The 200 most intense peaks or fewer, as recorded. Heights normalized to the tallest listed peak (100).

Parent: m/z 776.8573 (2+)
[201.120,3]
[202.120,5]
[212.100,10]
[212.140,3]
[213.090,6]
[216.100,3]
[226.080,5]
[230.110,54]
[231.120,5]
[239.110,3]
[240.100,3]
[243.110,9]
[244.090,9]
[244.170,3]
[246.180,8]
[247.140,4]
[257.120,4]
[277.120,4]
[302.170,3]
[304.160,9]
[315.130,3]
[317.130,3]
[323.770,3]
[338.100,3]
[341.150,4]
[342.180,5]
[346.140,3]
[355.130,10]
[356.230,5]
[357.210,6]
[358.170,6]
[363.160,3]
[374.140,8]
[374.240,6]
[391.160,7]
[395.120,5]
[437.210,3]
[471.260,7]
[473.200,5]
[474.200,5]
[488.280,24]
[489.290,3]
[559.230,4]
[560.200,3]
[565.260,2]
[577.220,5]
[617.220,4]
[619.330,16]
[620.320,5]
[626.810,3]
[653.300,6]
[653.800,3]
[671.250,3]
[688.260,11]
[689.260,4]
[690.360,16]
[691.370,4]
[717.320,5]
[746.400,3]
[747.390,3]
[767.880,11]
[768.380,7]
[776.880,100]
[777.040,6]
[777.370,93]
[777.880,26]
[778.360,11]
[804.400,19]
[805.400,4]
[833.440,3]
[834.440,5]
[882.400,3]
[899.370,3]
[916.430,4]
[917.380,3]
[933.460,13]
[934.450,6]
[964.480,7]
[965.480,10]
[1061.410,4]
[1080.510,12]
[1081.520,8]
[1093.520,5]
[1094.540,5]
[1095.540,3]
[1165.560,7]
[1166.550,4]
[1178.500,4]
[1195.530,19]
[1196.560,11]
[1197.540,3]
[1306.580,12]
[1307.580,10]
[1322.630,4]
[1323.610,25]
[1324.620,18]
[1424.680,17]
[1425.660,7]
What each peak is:
mz,ion
246.180,y2 +VK
374.240,y3 +Q
488.280,y4 +N
619.330,y5 +M
690.360,y6 +A
804.400,y7 +N
933.460,y8 +E
1080.510,y9 +F
1195.530,y10 +D
1323.610,y11 +Q
230.110,b2 +TQ
358.170,b3 +Q
473.200,b4 +D
356.230,y3-H2O
357.210,y3-NH3
471.260,y4-NH3
916.430,y8-NH3
1178.500,y10-NH3
1306.580,y11-NH3
653.300,y11-H2O++
717.320,y12-H2O++
212.100,b2-H2O
213.090,b2-NH3
341.150,b3-NH3
917.380,b8-NH3
202.120,a2
243.110,internal NQ
244.090,internal QD
315.130,internal ENA
391.160,internal QDF
653.800,y11-H2O++ iso1
805.400,y7 iso1
1081.520,y9 iso1
1307.580,y11-NH3 iso1
1324.620,y11 iso1
ID: TQQDFENAMNQVK
ID confidence: near certain
Not ruled out: none
Modified residues: none
Intensity explained: 42%
Specificity: one end was not made by the enzyme
Residues whose order the peaks leave open: T1-Q2, V12-K13

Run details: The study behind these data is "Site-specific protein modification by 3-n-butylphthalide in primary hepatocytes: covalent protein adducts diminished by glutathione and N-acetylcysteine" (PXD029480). The sample is from Rattus norvegicus. Peptides were produced with trypsin as the protease. The mass spectrometer was Q Exactive HF-X.